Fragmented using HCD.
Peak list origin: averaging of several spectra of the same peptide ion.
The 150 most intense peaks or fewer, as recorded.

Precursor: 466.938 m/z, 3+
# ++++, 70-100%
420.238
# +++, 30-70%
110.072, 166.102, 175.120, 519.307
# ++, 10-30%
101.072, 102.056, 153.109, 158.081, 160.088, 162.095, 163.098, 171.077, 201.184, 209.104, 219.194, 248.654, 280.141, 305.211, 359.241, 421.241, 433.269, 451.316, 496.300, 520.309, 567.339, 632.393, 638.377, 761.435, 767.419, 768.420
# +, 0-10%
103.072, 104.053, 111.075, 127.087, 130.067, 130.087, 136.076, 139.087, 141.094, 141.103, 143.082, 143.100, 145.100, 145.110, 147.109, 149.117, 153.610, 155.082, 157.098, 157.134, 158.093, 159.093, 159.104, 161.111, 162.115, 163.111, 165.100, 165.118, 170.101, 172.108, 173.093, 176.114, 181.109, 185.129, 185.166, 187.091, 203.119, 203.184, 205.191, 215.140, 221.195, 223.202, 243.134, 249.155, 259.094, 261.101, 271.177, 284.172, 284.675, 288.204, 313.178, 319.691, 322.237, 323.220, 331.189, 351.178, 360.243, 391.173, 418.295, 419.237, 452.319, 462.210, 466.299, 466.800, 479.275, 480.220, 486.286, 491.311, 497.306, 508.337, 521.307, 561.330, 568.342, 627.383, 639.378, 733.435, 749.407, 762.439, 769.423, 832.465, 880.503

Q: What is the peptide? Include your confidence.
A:
#1 (itraq8)-DVIEAAHALR | high

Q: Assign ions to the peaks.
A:
  102.056 immonium E
  110.072 immonium H
  111.075 immonium H M+1
  143.082 int(AA)
  157.134 int(AL-CO)
  158.093 y1-NH3
  175.120 y1
  181.109 int(AH-CO)
  185.129 int(AL)
  209.104 int(AH)
  215.140 int(IE-CO)
  243.134 int(IE)
  248.654 y4²⁺
  249.155 y4²⁺ M+1
  271.177 y2-NH3
  280.141 int(AAH)
  284.172 y5²⁺
  284.675 y5²⁺ M+1
  288.204 y2
  305.211 intact tag
  319.691 y6²⁺
  351.178 int(AAHA)
  359.241 y3
  360.243 y3 M+1
  420.238 b1
  421.241 b1 M+1
  479.275 y4-NH3
  491.311 a2
  496.300 y4
  497.306 y4 M+1
  519.307 b2
  520.309 b2 M+1
  521.307 b2 M+2
  567.339 y5
  568.342 y5 M+1
  632.393 b3
  638.377 y6
  639.378 y6 M+1
  733.435 a4
  749.407 y7-H2O
  761.435 b4
  762.439 b4 M+1
  767.419 y7
  768.420 y7 M+1
  769.423 y7 M+2
  880.503 y8

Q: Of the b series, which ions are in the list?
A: b1, b2, b3 and b4.

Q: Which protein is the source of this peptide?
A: 1-phosphofructokinase (fruK, P0AEW9), residues 204 to 213.